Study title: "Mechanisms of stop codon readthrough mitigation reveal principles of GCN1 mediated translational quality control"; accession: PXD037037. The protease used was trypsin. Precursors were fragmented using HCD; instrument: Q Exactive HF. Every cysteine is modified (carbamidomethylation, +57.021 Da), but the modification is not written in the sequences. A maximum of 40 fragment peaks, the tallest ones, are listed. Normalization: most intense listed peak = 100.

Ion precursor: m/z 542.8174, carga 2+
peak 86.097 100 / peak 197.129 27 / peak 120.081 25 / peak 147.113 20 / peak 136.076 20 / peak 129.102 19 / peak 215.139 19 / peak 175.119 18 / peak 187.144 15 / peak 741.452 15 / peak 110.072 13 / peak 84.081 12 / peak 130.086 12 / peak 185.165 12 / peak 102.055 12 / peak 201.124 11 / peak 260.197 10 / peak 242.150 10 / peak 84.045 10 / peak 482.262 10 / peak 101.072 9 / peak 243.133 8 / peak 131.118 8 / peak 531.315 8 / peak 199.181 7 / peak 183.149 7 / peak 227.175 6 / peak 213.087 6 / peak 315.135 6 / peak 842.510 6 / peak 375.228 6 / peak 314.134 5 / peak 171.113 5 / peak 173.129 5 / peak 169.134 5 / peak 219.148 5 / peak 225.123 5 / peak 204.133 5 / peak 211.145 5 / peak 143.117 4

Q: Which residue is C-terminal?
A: Lysine, K.

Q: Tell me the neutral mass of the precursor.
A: Using (m/z − 1.00728) × 2, the mass is 1083.620 Da.

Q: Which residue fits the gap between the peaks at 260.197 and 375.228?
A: Gap 115.031: aspartate (D), residue mass 115.027.

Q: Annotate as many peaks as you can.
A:
m/z 84.05: E-H2O immonium
m/z 84.08: K-NH3 immonium
m/z 86.10: L/I immonium
m/z 102.06: E immonium
m/z 129.10: y1-H2O
m/z 130.09: y1-NH3
m/z 143.12: internal IG-CO
m/z 147.11: y1
m/z 171.11: internal IG
m/z 183.15: internal PI-CO
m/z 187.14: a2
m/z 197.13: b2-H2O
m/z 211.15: internal PI
m/z 215.14: b2
m/z 260.20: y2
m/z 375.23: y3
m/z 482.26: internal PIGVD
m/z 531.32: y5
m/z 741.45: y7

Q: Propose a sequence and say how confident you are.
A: ITEPIGVDIK [99%]

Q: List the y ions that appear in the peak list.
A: y1, y2, y3, y5 and y7.

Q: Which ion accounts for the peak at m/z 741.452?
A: m/z 741.452 is identified as y7, representing the last 7 residues (PIGVDIK), charge 1+.

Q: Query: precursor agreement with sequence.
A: Computed m/z 542.8161, giving +2.5 ppm error.